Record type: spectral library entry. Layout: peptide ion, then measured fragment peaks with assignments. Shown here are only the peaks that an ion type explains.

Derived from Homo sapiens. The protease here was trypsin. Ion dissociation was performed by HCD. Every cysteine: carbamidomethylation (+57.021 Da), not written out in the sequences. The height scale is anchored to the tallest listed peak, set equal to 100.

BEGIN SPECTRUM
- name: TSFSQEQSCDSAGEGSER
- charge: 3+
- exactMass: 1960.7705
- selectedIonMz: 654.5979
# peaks
mass=102.055;height=8.15 Imm-E | mass=120.081;height=21.80 Imm-F | mass=129.065;height=4.06 internal AG | mass=133.043;height=4.87 Imm-C(cam) | mass=159.076;height=3.72 internal SA | mass=161.091;height=7.03 a2 |
mass=175.118;height=6.83 y1 | mass=189.086;height=9.14 b2 | mass=216.097;height=7.63 y4-17^2 | mass=235.107;height=4.08 internal SF | mass=258.108;height=5.97 internal QE | mass=318.143;height=5.87 b3-18 |
mass=336.153;height=4.71 b3 | mass=363.095;height=5.68 internal SCD | mass=448.216;height=41.55 y4 | mass=533.232;height=5.21 b5-18 | mass=577.252;height=20.04 y5 | mass=634.279;height=100.00 y6 |
mass=705.315;height=41.60 y7 | mass=792.355;height=33.64 y8 | mass=808.351;height=5.26 b7 | mass=907.369;height=19.76 y9
END SPECTRUM
Conf.: high, 99%

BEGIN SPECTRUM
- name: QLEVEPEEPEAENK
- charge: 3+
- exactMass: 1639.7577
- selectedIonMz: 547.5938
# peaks
mass=101.071;height=6.68 a1 | mass=102.055;height=47.83 Imm-E | mass=129.102;height=20.99 y1-18 | mass=147.113;height=8.51 y1 | mass=199.107;height=25.67 internal EP-28 | mass=209.092;height=15.23 internal EP-18 |
mass=214.155;height=7.44 a2 | mass=224.139;height=7.74 b2-18 | mass=225.123;height=8.08 b2-17 | mass=227.102;height=45.58 internal EP | mass=229.118;height=14.17 internal EV | mass=242.150;height=11.32 b2 |
mass=244.129;height=6.39 y2-17 | mass=261.156;height=28.36 y2 | mass=298.140;height=9.26 internal PEA | mass=338.134;height=16.42 internal EPE-18 | mass=344.169;height=100.00 y6^2 | mass=353.181;height=9.57 b3-18 |
mass=354.165;height=13.78 b3-17 | mass=356.144;height=30.81 internal EPE | mass=371.191;height=18.96 b3 | mass=372.190;height=6.77 y3-18 | mass=390.199;height=7.85 y3 | mass=427.183;height=13.52 internal EPEA |
mass=452.250;height=11.71 b4-18 | mass=453.235;height=11.70 b4-17 | mass=461.235;height=30.90 y4 | mass=470.261;height=13.57 b4 | mass=512.733;height=7.05 y9-18^2 | mass=521.737;height=10.44 y9^2 |
mass=572.264;height=7.21 y5-18 | mass=581.291;height=26.08 b5-18 | mass=590.278;height=17.58 y5 | mass=599.303;height=37.01 b5 | mass=687.330;height=96.79 y6 | mass=798.366;height=11.47 y7-18 |
mass=807.390;height=6.01 b7-18 | mass=816.371;height=13.29 y7 | mass=825.399;height=8.37 b7
END SPECTRUM
Conf.: high, 99%

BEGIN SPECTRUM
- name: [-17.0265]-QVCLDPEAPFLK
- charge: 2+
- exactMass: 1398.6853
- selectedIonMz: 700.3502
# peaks
mass=120.081;height=4.82 Imm-F | mass=129.103;height=9.45 y1-18 | mass=130.087;height=7.38 y1-17 | mass=133.043;height=100.00 Imm-C(cam) | mass=147.113;height=11.42 y1 | mass=169.097;height=2.84 internal AP |
mass=183.113;height=11.54 a2 | mass=199.108;height=4.80 internal PE-28 | mass=211.108;height=12.52 b2 | mass=213.087;height=2.60 internal DP | mass=217.134;height=10.65 internal PF-28 | mass=227.103;height=14.28 internal PE |
mass=242.186;height=4.23 y2-18 | mass=245.129;height=26.98 internal PF | mass=246.128;height=26.39 internal CL-28 | mass=260.197;height=17.76 y2 | mass=274.122;height=12.16 internal CL | mass=280.130;height=12.34 internal PEA-18 |
mass=298.139;height=23.66 internal PEA | mass=316.166;height=6.48 internal APF | mass=342.130;height=5.36 internal DPE | mass=343.143;height=12.30 a3 | mass=358.213;height=14.22 internal PFL | mass=371.139;height=95.31 b3 |
mass=389.149;height=32.93 internal CLD | mass=395.194;height=1.70 internal PEAP | mass=401.230;height=3.45 y7^2 | mass=407.265;height=6.81 y3 | mass=413.167;height=2.88 internal DPEA | mass=429.250;height=4.64 internal APFL |
mass=484.225;height=2.94 b4 | mass=486.308;height=3.37 y4-18 | mass=504.318;height=68.60 y4 | mass=542.261;height=6.67 internal PEAPF | mass=575.356;height=26.32 y5 | mass=655.345;height=9.95 internal PEAPFL |
mass=686.386;height=2.35 y6-18 | mass=704.404;height=5.10 y6 | mass=783.435;height=2.58 y7-18 | mass=801.450;height=65.62 y7 | mass=916.475;height=9.78 y8 | mass=1029.562;height=2.74 y9
END SPECTRUM
Conf.: high, 99%